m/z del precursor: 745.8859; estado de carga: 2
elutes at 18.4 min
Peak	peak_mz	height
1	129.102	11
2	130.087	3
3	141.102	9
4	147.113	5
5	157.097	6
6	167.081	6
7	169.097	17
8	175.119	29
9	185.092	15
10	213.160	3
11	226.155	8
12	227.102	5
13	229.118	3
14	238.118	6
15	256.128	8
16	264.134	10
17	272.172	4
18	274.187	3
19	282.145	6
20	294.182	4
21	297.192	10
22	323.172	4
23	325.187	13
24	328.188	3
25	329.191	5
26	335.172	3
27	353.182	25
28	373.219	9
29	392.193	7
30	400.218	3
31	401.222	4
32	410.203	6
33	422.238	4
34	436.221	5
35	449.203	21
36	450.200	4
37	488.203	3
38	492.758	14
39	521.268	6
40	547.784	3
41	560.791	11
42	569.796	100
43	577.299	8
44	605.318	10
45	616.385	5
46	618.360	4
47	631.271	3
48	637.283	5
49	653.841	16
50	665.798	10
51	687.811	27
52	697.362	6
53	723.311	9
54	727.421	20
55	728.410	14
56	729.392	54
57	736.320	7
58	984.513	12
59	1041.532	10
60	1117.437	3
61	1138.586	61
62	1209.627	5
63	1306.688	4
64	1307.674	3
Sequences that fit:
- PSPAPGPGTPTGTPTR: confident, 99%
Elemental formula: C64H103N19O22
Calculated monoisotopic mass: 1489.7525 Da
Protein: TBC1 domain family member 10B (TBC1D10B, Q4KMP7)
Observed mass: 1489.757 Da
Residues the ladder does not order: P7-T9, P10-T13, P14-T15
Assignments:
141.102: internal PA-CO
157.097: a2
167.081: b2-H2O
169.097: internal PA
175.119: y1
185.092: b2
238.118: internal SPA-H2O
256.128: internal SPA
264.134: b3-H2O
282.145: b3
323.172: internal PAPG
325.187: a4
335.172: b4-H2O
353.182: b4
373.219: y3
410.203: internal PGPGT
492.758: y10++
521.268: y11++
560.791: y12-H2O++
569.796: y12++
605.318: y13++
653.841: y14++
697.362: y15++
729.392: y7
984.513: y10
1041.532: y11
1138.586: y12
1209.627: y13

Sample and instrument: The sample originates from Homo sapiens. Proteolysis: trypsin. Instrument used: Q Exactive HF. Fragmentation used: HCD.